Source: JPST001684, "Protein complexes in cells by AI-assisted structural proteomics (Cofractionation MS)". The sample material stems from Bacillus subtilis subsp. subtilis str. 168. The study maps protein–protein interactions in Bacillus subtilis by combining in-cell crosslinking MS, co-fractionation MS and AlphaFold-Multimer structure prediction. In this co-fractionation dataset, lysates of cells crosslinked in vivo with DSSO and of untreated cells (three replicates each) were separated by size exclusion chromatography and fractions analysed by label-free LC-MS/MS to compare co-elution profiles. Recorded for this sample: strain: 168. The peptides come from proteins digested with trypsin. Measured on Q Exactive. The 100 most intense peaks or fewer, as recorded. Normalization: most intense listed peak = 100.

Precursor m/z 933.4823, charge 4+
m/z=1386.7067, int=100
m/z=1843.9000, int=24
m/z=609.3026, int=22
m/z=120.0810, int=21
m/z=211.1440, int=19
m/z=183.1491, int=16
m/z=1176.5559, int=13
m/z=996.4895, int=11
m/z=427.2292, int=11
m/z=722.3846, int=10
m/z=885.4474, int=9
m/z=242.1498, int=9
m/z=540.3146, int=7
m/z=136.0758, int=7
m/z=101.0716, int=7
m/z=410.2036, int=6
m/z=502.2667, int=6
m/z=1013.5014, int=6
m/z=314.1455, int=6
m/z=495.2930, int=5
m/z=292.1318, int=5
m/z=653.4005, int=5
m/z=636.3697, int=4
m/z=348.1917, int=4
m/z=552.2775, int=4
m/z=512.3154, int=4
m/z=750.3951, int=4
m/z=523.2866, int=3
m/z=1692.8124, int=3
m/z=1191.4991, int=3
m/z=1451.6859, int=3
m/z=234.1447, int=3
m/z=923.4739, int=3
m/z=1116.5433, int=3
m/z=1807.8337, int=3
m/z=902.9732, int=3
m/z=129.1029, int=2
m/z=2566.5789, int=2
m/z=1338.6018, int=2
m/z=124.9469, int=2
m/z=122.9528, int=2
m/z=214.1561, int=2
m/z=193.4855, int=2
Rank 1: LGANAILGVSM[+15.9949]AC[+71.0371]ARAAADFLQIPLYQYLGGFNSK
Confidence: high
Source protein: Enolase (eno, P37869) | Protein's organism: Bacillus subtilis
Matched peaks: 1386.7067 [y12]; 1843.9000 [b19]; 609.3026 [y6]; 120.0810 [imm(F)]; 211.1440 [IP internal]; 183.1491 [IP-CO internal]; 1176.5559 [y10]; 996.4895 [y9-NH3]; 427.2292 [b5]; 722.3846 [y7]; 885.4474 [y8]; 242.1498 [b3]; 540.3146 [b6]; 136.0758 [imm(Y)]; 101.0716 [imm(Q)]; 410.2036 [b5-NH3]; 502.2667 [PLYQ internal]; 1013.5014 [y9]; 314.1455 [GANA internal]; 292.1318 [YQ internal]; 653.4005 [b7]; 636.3697 [b7-NH3]; 348.1917 [y3]; 552.2775 [y5]; 512.3154 [a6]; 750.3951 [y13++]; 523.2866 [b6-NH3]; 234.1447 [y2]; 129.1029 [y1-H2O]; 214.1561 [a3]